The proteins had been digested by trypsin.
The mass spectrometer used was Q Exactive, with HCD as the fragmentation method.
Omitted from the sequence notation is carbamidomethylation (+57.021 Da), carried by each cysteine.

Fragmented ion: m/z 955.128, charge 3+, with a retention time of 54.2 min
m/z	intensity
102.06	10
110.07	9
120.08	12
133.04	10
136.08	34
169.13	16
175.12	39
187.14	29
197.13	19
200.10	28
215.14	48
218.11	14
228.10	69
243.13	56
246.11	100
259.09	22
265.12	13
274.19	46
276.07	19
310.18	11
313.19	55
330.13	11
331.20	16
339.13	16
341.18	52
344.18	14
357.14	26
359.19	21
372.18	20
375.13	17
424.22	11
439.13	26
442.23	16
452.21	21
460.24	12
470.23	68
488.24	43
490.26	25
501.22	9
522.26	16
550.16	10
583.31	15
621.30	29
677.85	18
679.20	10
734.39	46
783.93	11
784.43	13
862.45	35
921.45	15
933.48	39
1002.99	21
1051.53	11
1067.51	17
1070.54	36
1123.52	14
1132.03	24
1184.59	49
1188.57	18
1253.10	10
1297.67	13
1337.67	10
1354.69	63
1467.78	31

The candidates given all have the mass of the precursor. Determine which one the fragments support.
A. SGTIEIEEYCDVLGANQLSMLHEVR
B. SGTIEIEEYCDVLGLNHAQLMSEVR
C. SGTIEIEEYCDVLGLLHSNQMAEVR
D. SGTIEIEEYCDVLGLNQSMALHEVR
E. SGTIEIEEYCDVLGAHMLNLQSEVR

B.

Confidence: 99%
Ion assignments: 246.11 -> b_3+ | 228.10 -> b_3-H2O+ | 470.23 -> b_5-H2O+ | 1354.69 -> y_12+ | 243.13 -> internal-IE | 313.19 -> internal-AQL | 341.18 -> b_4-H2O+ | 1184.59 -> y_10+ | 215.14 -> internal-TI | 274.19 -> y_2+ | 734.39 -> y_6+ | 488.24 -> b_5+ | 175.12 -> y_1+ | 933.48 -> y_8+ | 1070.54 -> y_9+ | 862.45 -> y_7+ | 136.08 -> imm Y | 1467.78 -> y_13+ | 621.30 -> y_5+ | 187.14 -> internal-TI-CO | 200.10 -> internal-AQ | 439.13 -> internal-YCD | 490.26 -> y_4+ | 1132.03 -> y_19++ | 259.09 -> internal-EE | 359.19 -> b_4+ | 1002.99 -> y_17++ | 372.18 -> internal-EIE | 276.07 -> internal-CD | 197.13 -> internal-TI-H2O | 677.85 -> y_12++ | 1188.57 -> y_20++ | 1067.51 -> y_18++ | 331.20 -> a_4+ | 583.31 -> b_6-H2O+ | 921.45 -> y_16++ | 1123.52 -> y_19-NH3++ | 344.18 -> internal-TIE | 218.11 -> a_3+ | 1297.67 -> y_11+ | 784.43 -> y_14++ 13C | 460.24 -> a_5+ | 783.93 -> y_14++ | 1253.10 -> y_21++ | 133.04 -> imm C(cam) | 102.06 -> imm E | 1337.67 -> y_12-NH3+ | 501.22 -> internal-EIEE | 110.07 -> imm H